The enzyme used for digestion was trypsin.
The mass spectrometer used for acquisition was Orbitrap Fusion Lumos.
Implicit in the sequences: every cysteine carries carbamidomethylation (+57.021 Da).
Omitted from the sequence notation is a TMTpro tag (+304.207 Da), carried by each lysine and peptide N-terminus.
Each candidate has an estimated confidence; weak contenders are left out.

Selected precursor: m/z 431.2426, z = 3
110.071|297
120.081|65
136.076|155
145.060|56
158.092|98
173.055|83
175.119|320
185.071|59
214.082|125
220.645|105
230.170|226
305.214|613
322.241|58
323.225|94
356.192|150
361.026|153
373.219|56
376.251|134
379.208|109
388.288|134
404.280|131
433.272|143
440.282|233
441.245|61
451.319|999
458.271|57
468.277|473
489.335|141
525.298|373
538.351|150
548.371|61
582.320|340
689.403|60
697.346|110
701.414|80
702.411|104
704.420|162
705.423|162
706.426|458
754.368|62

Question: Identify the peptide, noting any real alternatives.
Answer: YGGDGSK
Assignment confidence: 0.99

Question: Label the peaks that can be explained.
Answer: 136.076 = imm. Y; 305.214 = whole tag; 440.282 = a1; 451.319 = y1; 468.277 = b1; 525.298 = b2; 538.351 = y2; 582.320 = b3; 697.346 = b4; 754.368 = b5

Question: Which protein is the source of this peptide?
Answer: Collagen alpha-1(XI) chain (Col11a1, Q61245), residues 497 to 503.